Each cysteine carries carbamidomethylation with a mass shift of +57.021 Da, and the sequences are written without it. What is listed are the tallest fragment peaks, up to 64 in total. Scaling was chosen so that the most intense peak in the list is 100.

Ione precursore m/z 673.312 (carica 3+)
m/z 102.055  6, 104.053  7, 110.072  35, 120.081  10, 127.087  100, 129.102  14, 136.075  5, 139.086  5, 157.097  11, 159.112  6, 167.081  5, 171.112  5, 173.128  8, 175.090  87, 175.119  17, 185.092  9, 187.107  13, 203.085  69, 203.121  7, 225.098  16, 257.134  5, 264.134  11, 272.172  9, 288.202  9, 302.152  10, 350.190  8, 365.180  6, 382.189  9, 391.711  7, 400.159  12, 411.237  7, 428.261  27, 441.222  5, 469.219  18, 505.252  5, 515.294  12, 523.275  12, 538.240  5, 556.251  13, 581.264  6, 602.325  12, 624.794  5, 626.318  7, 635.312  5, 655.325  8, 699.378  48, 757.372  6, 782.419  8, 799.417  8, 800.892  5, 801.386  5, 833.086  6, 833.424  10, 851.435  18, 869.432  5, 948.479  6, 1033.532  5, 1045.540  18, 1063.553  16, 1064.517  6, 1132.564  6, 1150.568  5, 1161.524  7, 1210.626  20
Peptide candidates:
- AMVSPFHSPPST[Phospho]PSSPGVR: probable
PTMs: phosphorylation on T12 | Elemental formula: C85H133N24O29PS | Monoisotopic mass: 2016.9129 Da | Explained intensity: 56% | Cleavages seen: 8 of 18 | From protein: CapZ-interacting protein (RCSD1, Q6JBY9) | Protein positions: 113-131 | Species: Homo sapiens
Fragment assignments: immonium M (104.053) | immonium H (110.072) | immonium F (120.081) | int GV-28 (129.102) | int GV (157.097) | int VS-28 (159.112) | int SP-18 (167.081) | a(2) (175.090) | y(1) (175.119) | int SP (185.092) | int VS (187.107) | b(2) (203.085) | int HS (225.098) | b(3) (302.152) | y(7)(2+) (350.190) | int PFH (382.189) | y(8)-98(2+) (391.711) | y(4)-17 (411.237) | y(4) (428.261) | int SPFH (469.219) | y(5) (515.294) | y(11)(2+) (581.264) | y(6) (602.325) | y(7) (699.378) | y(8)-98 (782.419) | y(11)-98 (1063.553) | y(11) (1161.524)

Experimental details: The sample was prepared from Homo sapiens. Sample conditions: health: multiple myeloma; strain: AMO-1; extract: phosphopeptide enrichment (Fe3+-IMAC). enzyme=trypsin. The spectra come from Q Exactive Plus, and fragmentation was by HCD.